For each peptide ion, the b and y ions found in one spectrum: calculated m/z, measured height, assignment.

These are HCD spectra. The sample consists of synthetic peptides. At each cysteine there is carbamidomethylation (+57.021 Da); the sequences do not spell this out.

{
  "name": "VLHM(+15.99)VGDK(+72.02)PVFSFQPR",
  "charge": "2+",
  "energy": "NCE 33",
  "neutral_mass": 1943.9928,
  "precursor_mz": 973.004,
  "data": [[175.1190,756,"y1"],[272.1717,257,"y2"],[350.2187,999,"b3"],[400.2303,80,"y3"],[497.2541,319,"b4"],[547.2987,51,"y4"],[596.3225,136,"b5"],[634.3307,200,"y5"],[768.3709,77,"b7"],[781.3992,157,"y6"],[866.9274,179,"y14^2+"],[880.4676,39,"y7"],[923.4694,177,"y15^2+"],[968.4870,96,"b8"],[977.5203,873,"y8"],[1177.6365,758,"y9"],[1292.6633,129,"y10"],[1349.6848,915,"y11"],[1448.7533,633,"y12"],[1595.7887,92,"y13"],[1770.8883,112,"b15"]]
}

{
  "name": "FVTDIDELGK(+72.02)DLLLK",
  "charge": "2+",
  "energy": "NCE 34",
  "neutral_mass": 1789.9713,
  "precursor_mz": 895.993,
  "data": [[147.1128,369,"y1"],[247.1441,843,"b2"],[260.1969,317,"y2"],[348.1918,155,"b3"],[373.2809,229,"y3"],[463.2187,393,"b4"],[486.3650,307,"y4"],[576.3028,49,"b5"],[601.3920,246,"y5"],[801.5081,109,"y6"],[858.5295,841,"y7"],[971.6136,406,"y8"],[1100.6561,295,"y9"],[1215.6831,999,"y10"],[1328.7672,208,"y11"],[1443.7941,180,"y12"],[1544.8418,433,"y13"]]
}

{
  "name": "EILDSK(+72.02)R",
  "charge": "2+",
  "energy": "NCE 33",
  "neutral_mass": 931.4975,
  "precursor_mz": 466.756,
  "data": [[175.1190,285,"y1"],[243.1339,118,"b2"],[345.6927,29,"y5^2+"],[375.2350,78,"y2"],[462.2671,641,"y3"],[577.2940,999,"y4"],[690.3781,937,"y5"],[803.4622,14,"y6"]]
}

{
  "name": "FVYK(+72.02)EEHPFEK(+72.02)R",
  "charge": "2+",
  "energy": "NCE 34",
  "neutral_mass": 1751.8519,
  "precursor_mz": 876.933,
  "data": [[175.1190,443,"y1"],[247.1441,230,"b2"],[375.2350,276,"y2"],[410.2074,70,"b3"],[610.3235,69,"b4"],[651.3461,110,"y4"],[672.3331,140,"y9^2+"],[739.3661,57,"b5"],[748.3988,999,"y5"],[753.8648,216,"y10^2+"],[803.3990,49,"y11^2+"],[885.4577,470,"y6"],[1005.4677,64,"b7"],[1014.5003,249,"y7"],[1143.5430,369,"y8"],[1343.6591,167,"y9"],[1506.7223,219,"y10"]]
}

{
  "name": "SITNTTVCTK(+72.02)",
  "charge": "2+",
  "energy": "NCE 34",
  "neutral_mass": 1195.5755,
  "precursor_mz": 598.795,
  "data": [[201.1234,999,"b2"],[219.1339,51,"y1"],[302.1711,254,"b3"],[340.6678,55,"y5^2+"],[517.2617,67,"b5"]]
}

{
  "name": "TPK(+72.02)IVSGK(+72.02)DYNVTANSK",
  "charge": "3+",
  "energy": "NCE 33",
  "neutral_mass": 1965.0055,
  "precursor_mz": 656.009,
  "data": [[147.1128,719,"y1"],[199.1077,90,"b2"],[234.1448,212,"y2"],[348.1878,517,"y3"],[378.2185,38,"b7^2+"],[399.2238,284,"b3"],[419.2249,314,"y4"],[448.7273,32,"y8^2+"],[478.2766,35,"b8^2+"],[512.3079,599,"b4"],[520.2725,999,"y5"],[611.3763,586,"b5"],[619.3409,529,"y6"],[698.4083,158,"b6"],[723.8774,79,"b12^2+"],[733.3839,608,"y7"],[755.4298,95,"b7"],[896.4472,221,"y8"],[955.5459,101,"b8"],[1011.4742,237,"y9"],[1070.5729,401,"b9"]]
}

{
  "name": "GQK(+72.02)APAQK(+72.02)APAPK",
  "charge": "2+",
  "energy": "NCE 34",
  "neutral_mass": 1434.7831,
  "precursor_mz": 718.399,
  "data": [[147.1128,346,"y1"],[186.0873,124,"b2"],[244.1656,888,"y2"],[315.2027,28,"y3"],[386.2034,561,"b3"],[412.2554,294,"y4"],[457.2405,107,"b4"],[483.2926,144,"y5"],[490.2822,116,"y9^2+"],[554.2933,96,"b5"],[561.3011,35,"b10^2+"],[683.4086,95,"y6"],[811.4672,58,"y7"],[882.5043,80,"y8"],[979.5571,999,"y9"],[1050.5942,298,"y10"],[1250.7103,115,"y11"]]
}

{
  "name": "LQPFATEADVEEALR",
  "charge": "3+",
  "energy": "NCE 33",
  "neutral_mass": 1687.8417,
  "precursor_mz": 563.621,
  "data": [[175.1190,328,"y1"],[242.1499,351,"b2"],[288.2030,107,"y2"],[358.7005,22,"y6^2+"],[359.2401,231,"y3"],[486.2711,42,"b4"],[488.2827,490,"y4"],[557.3082,88,"b5"],[617.3253,999,"y5"],[658.3559,50,"b6"],[716.3937,365,"y6"],[724.3568,21,"y13^2+"],[787.3985,75,"b7"],[788.3861,26,"y14^2+"],[831.4207,434,"y7"],[902.4578,245,"y8"],[973.4625,36,"b9"],[1031.5004,79,"y9"],[1132.5481,95,"y10"],[1203.5852,163,"y11"],[1350.6536,30,"y12"]]
}

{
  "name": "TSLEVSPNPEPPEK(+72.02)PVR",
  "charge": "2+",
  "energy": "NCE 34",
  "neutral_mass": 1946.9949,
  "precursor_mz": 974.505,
  "data": [[175.1190,63,"y1"],[189.0870,52,"b2"],[302.1711,55,"b3"],[371.2401,115,"y3"],[431.2137,206,"b4"],[512.2771,32,"y8^2+"],[530.2820,30,"b5"],[560.8035,35,"y9^2+"],[571.3562,112,"y4"],[617.3141,23,"b6"],[797.4516,69,"y6"],[894.5043,999,"y7"],[1023.5469,33,"y8"],[1120.5997,440,"y9"],[1234.6426,79,"y10"],[1331.6954,861,"y11"],[1418.7274,375,"y12"],[1517.7958,92,"y13"]]
}

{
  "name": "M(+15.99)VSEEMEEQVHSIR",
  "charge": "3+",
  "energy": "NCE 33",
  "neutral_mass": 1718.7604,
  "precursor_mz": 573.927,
  "data": [[175.1190,508,"y1"],[247.1111,355,"b2"],[256.6506,135,"y4^2+"],[288.2030,151,"y2"],[306.1848,55,"y5^2+"],[334.1431,110,"b3"],[370.2141,18,"y6^2+"],[375.2350,714,"y3"],[434.7354,123,"y7^2+"],[463.1857,29,"b4"],[499.2567,129,"y8^2+"],[512.2939,999,"y4"],[564.7770,242,"y9^2+"],[592.2283,53,"b5"],[611.3624,558,"y5"],[629.2982,218,"y10^2+"],[693.8195,90,"y11^2+"],[737.3356,442,"y12^2+"],[739.4210,462,"y6"],[773.3316,733,"b13^2+"],[786.8698,35,"y13^2+"],[852.3114,17,"b7"],[868.4636,562,"y7"],[997.5061,604,"y8"],[1128.5466,396,"y9"],[1257.5892,188,"y10"]]
}